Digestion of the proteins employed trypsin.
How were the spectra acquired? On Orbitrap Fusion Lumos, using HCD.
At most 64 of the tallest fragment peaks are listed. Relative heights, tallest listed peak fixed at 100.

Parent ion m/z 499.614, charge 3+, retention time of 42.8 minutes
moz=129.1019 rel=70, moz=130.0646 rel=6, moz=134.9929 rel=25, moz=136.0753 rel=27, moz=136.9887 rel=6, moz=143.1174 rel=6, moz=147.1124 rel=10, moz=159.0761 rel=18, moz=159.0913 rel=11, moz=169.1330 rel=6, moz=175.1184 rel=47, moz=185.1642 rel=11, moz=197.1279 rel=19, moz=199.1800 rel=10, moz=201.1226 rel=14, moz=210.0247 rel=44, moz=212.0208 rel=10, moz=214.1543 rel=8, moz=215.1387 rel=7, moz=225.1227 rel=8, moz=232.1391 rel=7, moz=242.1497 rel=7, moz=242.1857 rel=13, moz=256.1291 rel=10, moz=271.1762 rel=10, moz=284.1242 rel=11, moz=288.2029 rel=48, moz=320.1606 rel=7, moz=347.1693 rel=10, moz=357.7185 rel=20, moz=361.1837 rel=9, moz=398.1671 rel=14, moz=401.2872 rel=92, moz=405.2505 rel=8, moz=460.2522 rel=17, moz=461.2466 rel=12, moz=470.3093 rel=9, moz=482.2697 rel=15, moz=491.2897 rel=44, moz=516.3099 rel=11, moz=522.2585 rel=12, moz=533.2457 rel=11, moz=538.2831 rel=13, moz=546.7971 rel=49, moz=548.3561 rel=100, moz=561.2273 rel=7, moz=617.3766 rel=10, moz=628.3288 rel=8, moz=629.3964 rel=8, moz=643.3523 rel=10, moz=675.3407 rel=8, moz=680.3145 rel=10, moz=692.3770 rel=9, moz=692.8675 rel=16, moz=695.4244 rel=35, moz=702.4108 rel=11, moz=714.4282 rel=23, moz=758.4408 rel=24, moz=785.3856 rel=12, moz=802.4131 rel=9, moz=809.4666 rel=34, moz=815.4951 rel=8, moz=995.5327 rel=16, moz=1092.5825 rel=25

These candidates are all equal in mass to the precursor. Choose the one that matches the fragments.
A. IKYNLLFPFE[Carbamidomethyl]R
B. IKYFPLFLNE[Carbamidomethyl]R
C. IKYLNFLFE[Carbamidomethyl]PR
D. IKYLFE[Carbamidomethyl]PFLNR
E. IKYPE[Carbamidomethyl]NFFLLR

The answer is E. Looking at matched b and y ions, we get 8 for A, 8 for B, 7 for C, 7 for D and 14 for E.

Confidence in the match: 0.90
Ions assigned:
- Y immonium, 136.0753
- y1, 175.1184
- b2, 242.1857
- int PE[Carbamidomethyl]-CO, 256.1291
- y2-NH3, 271.1762
- int PE[Carbamidomethyl], 284.1242
- y2, 288.2029
- int PE[Carbamidomethyl]N, 398.1671
- y3, 401.2872
- b3, 405.2505
- y8-NH3^2+, 538.2831
- y8^2+, 546.7971
- y4, 548.3561
- int YPE[Carbamidomethyl]N, 561.2273
- y9^2+, 628.3288
- y10^2+, 692.3770
- y5, 695.4244
- b6-NH3, 785.3856
- b6, 802.4131
- y6, 809.4666
- y7, 995.5327
- y8, 1092.5825